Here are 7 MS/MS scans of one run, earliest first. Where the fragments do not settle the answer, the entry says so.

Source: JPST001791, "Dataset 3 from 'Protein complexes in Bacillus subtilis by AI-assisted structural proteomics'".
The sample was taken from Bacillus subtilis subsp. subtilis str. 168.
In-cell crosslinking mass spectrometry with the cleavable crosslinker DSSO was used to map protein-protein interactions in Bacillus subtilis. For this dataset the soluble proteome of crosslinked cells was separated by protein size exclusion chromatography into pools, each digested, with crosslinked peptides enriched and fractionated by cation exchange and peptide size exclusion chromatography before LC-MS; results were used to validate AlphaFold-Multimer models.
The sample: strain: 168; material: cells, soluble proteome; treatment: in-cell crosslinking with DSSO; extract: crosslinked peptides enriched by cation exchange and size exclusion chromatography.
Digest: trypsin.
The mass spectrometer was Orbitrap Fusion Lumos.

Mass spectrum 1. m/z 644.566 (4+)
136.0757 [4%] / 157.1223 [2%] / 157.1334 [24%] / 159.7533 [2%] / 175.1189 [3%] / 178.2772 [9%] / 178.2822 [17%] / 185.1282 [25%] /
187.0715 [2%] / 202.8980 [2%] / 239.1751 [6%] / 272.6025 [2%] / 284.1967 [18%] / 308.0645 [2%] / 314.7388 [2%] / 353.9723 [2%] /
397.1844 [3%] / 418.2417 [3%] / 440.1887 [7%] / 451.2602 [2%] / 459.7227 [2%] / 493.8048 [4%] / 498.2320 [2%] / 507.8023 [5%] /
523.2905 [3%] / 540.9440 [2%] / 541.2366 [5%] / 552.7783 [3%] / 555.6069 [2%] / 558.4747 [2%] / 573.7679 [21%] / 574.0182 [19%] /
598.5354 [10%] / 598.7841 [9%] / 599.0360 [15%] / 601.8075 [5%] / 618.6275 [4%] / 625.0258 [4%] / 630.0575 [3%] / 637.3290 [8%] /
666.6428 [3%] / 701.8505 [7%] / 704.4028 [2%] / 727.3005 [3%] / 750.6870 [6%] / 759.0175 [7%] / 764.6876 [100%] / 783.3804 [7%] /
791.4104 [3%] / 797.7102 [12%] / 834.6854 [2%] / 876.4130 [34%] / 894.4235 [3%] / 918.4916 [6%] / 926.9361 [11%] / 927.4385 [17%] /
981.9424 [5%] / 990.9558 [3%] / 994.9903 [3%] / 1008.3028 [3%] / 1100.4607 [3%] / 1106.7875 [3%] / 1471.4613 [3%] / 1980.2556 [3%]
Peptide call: no peptide assigned

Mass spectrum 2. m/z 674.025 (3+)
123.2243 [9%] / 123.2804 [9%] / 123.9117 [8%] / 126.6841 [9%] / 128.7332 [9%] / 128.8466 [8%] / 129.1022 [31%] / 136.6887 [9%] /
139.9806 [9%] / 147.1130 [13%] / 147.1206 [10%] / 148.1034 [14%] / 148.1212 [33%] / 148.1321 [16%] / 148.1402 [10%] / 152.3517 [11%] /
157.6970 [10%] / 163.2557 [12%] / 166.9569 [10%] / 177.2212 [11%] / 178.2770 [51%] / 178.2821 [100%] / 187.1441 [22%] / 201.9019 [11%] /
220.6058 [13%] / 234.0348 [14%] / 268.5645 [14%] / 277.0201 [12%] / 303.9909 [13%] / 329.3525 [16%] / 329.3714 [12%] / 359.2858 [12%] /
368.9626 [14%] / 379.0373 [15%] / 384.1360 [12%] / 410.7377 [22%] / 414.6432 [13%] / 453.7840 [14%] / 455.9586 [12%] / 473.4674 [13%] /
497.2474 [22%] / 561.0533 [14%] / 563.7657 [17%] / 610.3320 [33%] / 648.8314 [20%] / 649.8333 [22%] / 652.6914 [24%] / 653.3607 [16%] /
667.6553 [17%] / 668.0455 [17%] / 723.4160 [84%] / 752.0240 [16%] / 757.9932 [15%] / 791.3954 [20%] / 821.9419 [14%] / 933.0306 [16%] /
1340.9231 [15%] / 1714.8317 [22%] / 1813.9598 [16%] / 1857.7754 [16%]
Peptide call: unknown

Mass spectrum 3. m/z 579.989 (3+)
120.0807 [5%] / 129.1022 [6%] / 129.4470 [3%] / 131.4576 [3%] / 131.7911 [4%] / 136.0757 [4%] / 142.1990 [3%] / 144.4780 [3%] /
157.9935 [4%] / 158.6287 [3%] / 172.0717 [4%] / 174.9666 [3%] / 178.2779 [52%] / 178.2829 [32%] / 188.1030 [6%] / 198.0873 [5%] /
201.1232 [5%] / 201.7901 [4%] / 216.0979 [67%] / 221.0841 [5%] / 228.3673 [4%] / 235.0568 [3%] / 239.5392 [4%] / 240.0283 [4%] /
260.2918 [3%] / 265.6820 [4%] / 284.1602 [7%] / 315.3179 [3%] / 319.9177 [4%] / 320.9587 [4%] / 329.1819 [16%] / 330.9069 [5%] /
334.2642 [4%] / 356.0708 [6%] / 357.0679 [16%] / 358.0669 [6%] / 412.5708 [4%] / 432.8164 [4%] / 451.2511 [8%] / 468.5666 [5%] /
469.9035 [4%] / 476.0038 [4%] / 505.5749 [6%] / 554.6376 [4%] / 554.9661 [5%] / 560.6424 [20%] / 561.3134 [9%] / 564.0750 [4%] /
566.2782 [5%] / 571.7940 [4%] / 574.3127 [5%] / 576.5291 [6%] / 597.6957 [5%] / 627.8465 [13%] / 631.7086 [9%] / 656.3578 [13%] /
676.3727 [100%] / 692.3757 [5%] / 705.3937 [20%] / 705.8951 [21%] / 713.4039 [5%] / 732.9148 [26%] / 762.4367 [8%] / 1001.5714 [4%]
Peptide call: no peptide assigned

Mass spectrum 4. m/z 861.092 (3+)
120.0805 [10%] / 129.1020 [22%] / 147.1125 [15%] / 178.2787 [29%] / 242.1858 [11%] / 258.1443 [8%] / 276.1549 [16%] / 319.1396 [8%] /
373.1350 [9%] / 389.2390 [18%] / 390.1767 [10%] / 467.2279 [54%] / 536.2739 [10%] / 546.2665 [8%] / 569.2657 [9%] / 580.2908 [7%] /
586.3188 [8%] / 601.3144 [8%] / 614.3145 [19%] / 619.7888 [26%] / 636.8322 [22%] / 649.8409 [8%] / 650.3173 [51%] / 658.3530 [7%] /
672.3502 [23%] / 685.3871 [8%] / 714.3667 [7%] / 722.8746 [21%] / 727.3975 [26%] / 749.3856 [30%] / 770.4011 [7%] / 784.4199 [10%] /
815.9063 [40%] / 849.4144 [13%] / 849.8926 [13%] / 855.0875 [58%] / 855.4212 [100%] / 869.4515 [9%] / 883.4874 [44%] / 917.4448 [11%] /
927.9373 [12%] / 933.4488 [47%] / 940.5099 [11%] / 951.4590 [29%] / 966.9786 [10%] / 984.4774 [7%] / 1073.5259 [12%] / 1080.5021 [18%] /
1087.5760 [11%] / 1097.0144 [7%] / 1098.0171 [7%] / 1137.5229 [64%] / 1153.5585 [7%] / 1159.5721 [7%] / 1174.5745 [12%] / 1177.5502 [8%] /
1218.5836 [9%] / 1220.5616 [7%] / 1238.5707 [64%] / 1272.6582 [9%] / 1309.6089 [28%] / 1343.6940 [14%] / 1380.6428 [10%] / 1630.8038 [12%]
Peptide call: MKEYAQSIGEEAEIWAVGQDKAK (confidence 0.60); or anything else (confidence 0.40)
Fragment ions:
120.0805 [10%] unknown / 129.1020 [22%] y1-H2O+ / 147.1125 [15%] y1+ / 178.2787 [29%] unknown / 242.1858 [11%] unknown / 258.1443 [8%] KE internal / 276.1549 [16%] unknown / 319.1396 [8%] unknown /
373.1350 [9%] unknown / 389.2390 [18%] unknown / 390.1767 [10%] unknown / 467.2279 [54%] b8-H2O++ / 536.2739 [10%] unknown / 546.2665 [8%] unknown / 569.2657 [9%] b10++ / 580.2908 [7%] unknown /
586.3188 [8%] unknown / 601.3144 [8%] unknown / 614.3145 [19%] unknown / 619.7888 [26%] unknown / 636.8322 [22%] unknown / 649.8409 [8%] y12-NH3++ / 650.3173 [51%] unknown / 658.3530 [7%] y12++ /
672.3502 [23%] unknown / 685.3871 [8%] unknown / 714.3667 [7%] y13-NH3++ / 722.8746 [21%] y13++ / 727.3975 [26%] unknown / 749.3856 [30%] unknown / 770.4011 [7%] unknown / 784.4199 [10%] unknown /
815.9063 [40%] y15++ / 849.4144 [13%] unknown / 849.8926 [13%] unknown / 855.0875 [58%] parent-H2O+++ / 855.4212 [100%] parent-NH3+++ / 869.4515 [9%] unknown / 883.4874 [44%] unknown / 917.4448 [11%] unknown /
927.9373 [12%] unknown / 933.4488 [47%] b8-H2O+ / 940.5099 [11%] unknown / 951.4590 [29%] b8+ / 966.9786 [10%] unknown / 984.4774 [7%] unknown / 1073.5259 [12%] unknown / 1080.5021 [18%] unknown /
1087.5760 [11%] unknown / 1097.0144 [7%] unknown / 1098.0171 [7%] unknown / 1137.5229 [64%] b10+ / 1153.5585 [7%] unknown / 1159.5721 [7%] unknown / 1174.5745 [12%] unknown / 1177.5502 [8%] unknown /
1218.5836 [9%] unknown / 1220.5616 [7%] unknown / 1238.5707 [64%] unknown / 1272.6582 [9%] unknown / 1309.6089 [28%] unknown / 1343.6940 [14%] unknown / 1380.6428 [10%] unknown / 1630.8038 [12%] y15+

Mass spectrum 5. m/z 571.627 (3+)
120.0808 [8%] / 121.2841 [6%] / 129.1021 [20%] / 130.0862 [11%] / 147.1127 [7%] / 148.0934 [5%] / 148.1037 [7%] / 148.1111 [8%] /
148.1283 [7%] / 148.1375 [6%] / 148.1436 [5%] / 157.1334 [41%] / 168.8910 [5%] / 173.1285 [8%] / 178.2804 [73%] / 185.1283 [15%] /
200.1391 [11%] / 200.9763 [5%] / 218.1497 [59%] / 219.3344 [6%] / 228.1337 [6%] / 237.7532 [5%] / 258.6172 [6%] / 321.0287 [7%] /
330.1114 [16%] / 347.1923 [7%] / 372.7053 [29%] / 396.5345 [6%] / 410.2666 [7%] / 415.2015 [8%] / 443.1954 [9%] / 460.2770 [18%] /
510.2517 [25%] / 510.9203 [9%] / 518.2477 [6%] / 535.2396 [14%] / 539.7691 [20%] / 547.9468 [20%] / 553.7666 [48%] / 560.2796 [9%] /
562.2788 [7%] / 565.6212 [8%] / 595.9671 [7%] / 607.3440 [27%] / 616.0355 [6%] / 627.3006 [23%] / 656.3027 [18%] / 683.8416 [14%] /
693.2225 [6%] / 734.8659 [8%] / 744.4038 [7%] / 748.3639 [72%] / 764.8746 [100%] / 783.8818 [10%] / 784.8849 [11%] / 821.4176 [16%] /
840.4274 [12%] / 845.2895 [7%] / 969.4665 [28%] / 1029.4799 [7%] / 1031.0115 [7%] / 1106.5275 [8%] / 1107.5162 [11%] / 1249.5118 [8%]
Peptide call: unassigned

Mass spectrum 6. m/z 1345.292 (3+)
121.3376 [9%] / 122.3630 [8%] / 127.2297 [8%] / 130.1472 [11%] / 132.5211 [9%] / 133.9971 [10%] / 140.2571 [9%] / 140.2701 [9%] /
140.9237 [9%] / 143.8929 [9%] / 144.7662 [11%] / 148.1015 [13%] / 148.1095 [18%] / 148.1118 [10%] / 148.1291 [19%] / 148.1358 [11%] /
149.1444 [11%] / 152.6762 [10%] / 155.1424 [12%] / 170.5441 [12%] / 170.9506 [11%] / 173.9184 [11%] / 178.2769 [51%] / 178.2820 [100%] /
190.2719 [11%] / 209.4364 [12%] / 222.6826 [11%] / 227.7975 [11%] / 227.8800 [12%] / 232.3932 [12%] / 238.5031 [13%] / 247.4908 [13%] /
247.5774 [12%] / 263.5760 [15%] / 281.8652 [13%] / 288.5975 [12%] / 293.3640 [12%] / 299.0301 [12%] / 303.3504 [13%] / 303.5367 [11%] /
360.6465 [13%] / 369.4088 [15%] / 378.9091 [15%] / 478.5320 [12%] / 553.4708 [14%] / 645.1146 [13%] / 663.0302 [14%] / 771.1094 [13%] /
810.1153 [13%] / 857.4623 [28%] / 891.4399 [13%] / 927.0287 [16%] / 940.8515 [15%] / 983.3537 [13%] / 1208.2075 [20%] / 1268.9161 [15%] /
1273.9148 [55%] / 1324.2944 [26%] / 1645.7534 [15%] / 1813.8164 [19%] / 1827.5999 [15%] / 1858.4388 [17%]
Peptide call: no peptide assigned

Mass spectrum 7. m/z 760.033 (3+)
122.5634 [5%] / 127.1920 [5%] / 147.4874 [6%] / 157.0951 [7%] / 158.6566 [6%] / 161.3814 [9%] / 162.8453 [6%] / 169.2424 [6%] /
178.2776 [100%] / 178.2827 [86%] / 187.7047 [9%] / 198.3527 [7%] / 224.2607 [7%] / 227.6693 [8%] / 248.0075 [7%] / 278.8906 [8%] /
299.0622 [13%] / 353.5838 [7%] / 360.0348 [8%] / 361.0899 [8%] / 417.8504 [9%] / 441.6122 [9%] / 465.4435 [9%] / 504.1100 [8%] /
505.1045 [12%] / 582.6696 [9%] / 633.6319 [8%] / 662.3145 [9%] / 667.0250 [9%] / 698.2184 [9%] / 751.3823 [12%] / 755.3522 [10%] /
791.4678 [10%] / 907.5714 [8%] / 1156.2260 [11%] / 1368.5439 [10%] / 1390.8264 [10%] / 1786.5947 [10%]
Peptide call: none found